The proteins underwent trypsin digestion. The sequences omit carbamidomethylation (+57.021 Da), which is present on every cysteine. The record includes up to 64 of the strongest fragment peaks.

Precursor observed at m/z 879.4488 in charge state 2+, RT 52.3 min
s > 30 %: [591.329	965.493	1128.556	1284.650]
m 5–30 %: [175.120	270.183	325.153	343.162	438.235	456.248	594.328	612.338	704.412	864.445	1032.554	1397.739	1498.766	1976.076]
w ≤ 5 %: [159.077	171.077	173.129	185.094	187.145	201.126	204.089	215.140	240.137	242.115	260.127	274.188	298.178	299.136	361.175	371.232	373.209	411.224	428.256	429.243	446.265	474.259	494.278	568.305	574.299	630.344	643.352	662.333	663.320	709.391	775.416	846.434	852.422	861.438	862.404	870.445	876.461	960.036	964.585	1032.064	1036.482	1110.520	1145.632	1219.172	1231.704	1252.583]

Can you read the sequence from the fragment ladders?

From precursor m/z 879.4488 and charge 2+, the neutral mass comes to 1756.883 Da.

y ions, from the C-terminus, starting at water plus a proton (19.018):
y1 175.120: +156.102 = R
y2 274.188: +99.068 = V
y4 494.278: +220.090 = a gap, perhaps G + Y
y5 591.329: +97.051 = P
y6 704.412: +113.083 = L/I
y7 864.445: +160.033 = C(+57.02)
y8 965.493: +101.048 = T
y9 1128.556: +163.063 = Y
y(n) 1284.650: +156.094 = a gap, perhaps R, or G + V
y(n) 1397.739: +113.089 = L/I
From the final y ion to the full peptide (MH+): 360.15 = residues not identified by this step

Reading from the N-terminal end, the b series starts at a proton (1.007):
b2 159.077: +158.070 = a gap, perhaps A + S, or G + T
b3 260.127: +101.050 = T
b4 361.175: +101.048 = T
b5 474.259: +113.084 = L/I
b(n) 630.344: +156.085 = a gap, perhaps R, or G + V

Combined: <158.070>TTL<156.085>YTCLP<220.090>VR. These steps give only the mass of each gap. L = Leu or Ile.

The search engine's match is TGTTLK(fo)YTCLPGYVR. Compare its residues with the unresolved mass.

158.070 = TG (calculated 158.069)
156.085 = K(fo) (calculated 156.090)
220.090 = GY (calculated 220.085)
The peptide's calculated mass is 1756.882 Da.

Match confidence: 90%
Matched peaks: 159.077: b2; 175.120: y1; 187.145: int(TL-CO); 215.140: int(TL); 242.115: b3-H2O; 260.127: b3; 270.183: int(LK(fo)); 274.188: y2; 343.162: b4-H2O; 361.175: b4; 371.232: int(TLK(fo)); 373.209: int(GTTL); 446.265: a5; 456.248: b5-H2O; 474.259: b5; 494.278: y4; 574.299: y5-NH3; 591.329: y5; 612.338: b6-H2O; 630.344: b6; 704.412: y6; 864.445: y7; 870.445: precursor-H2O^2; 876.461: b8-H2O; 965.493: y8; 1036.482: b9-H2O; 1128.556: y9; 1284.650: y10; 1397.739: y11; 1498.766: y12